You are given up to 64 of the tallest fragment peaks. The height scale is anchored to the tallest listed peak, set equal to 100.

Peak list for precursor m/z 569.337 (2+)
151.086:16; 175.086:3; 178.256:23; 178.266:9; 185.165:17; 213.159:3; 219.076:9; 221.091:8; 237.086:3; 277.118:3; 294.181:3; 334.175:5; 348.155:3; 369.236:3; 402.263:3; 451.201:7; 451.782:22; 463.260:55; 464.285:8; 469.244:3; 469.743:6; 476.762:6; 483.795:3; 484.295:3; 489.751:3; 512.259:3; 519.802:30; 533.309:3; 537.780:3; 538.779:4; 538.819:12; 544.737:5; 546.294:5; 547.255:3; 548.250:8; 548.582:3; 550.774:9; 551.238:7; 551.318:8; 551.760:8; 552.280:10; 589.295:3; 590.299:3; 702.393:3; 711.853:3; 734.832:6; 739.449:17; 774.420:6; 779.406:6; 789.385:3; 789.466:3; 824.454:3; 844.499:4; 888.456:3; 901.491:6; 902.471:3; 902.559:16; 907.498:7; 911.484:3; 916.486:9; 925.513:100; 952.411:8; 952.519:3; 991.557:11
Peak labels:
ion	m/z
y8	925.513
y8²⁺	463.260
y9²⁺	519.802
y6	739.449
a2	185.165
b9	991.557
y4	464.285
y8-H2O	907.498
b5	546.294
b8	844.499
b2	213.159
internal-EF	277.118
y2	294.181
Peptide call: VIGEFKGLFK (prob. 0.99)
Chemical formula: C56H88N12O13
Monoisotopic mass: 1136.6594 Da
Matched intensity: 46%
Bond coverage: 7 of 9
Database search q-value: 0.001
Taxon: Homo sapiens

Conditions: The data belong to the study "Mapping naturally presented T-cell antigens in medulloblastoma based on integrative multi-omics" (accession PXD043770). Source species: Homo sapiens. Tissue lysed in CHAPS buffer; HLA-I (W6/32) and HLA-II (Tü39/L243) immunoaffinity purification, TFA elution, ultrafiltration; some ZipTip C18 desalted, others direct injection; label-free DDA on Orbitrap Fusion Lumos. Recorded for this sample: material: brain tumor tissue; clinical group: medulloblastoma; extract: HLA class I immunoprecipitation (W6/32). Prep note: protease digestion skipped. Fragmentation was carried out by CID, with Orbitrap Fusion Lumos as the instrument.